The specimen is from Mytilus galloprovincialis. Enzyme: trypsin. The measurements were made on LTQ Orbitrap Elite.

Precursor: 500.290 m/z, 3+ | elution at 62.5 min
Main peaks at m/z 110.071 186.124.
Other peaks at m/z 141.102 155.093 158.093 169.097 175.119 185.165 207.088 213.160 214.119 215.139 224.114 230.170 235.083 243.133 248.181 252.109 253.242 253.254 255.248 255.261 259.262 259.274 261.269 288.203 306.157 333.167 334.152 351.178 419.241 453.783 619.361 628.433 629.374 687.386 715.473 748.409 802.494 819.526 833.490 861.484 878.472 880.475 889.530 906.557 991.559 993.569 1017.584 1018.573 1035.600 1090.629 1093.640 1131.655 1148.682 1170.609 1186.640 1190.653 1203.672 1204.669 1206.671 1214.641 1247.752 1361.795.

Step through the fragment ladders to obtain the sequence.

Charge 3+ and m/z 500.290 put the neutral mass of the precursor at 1497.848 Da.

y ions, from the C-terminus, starting at water plus a proton (19.018):
y1 175.119: +156.101 = R
y2 288.203: +113.084 = L/I
y? 819.526: +531.323 = a gap (residues unknown)
y? 906.557: +87.031 = S
y? 1035.600: +129.043 = E
y? 1148.682: +113.082 = L/I
y? 1247.752: +99.070 = V
y? 1361.795: +114.043 = N
The whole peptide (MH+) lies 137.06 above the last y ion, matching H

b-ion series, N-terminus onward, starting at 1.007 (a proton):
b2 252.109: +251.102 = a gap, perhaps H + N
b3 351.178: +99.069 = V

Partial sequence: HNVLES[531.323 Da]LR. L = Leu or Ile.

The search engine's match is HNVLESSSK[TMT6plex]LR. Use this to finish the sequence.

SSK[TMT6plex] weighs 531.322, for the gap of 531.323.
The peptide's calculated mass is 1497.847 Da.

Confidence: almost certain
Peaks accounted for:
| m/z | ion |
|---|---|
| 110.071 | imm H |
| 158.093 | y1-NH3 |
| 175.119 | y1 |
| 185.165 | internal VL-CO |
| 186.124 | internal NV-CO |
| 213.160 | internal VL |
| 214.119 | internal NV |
| 215.139 | internal LE-CO |
| 224.114 | a2 |
| 230.170 | whole tag |
| 235.083 | b2-NH3 |
| 243.133 | internal LE |
| 252.109 | b2 |
| 288.203 | y2 |
| 333.167 | b3-H2O |
| 334.152 | b3-NH3 |
| 351.178 | b3 |
| 453.783 | y6^2 |
| 619.361 | internal SSSK[TMT6plex] |
| 628.433 | y3-NH3 |
| 715.473 | y4-NH3 |
| 802.494 | y5-NH3 |
| 819.526 | y5 |
| 889.530 | y6-NH3 |
| 906.557 | y6 |
| 1017.584 | y7-H2O |
| 1018.573 | y7-NH3 |
| 1035.600 | y7 |
| 1131.655 | y8-NH3 |
| 1148.682 | y8 |
| 1247.752 | y9 |
| 1361.795 | y10 |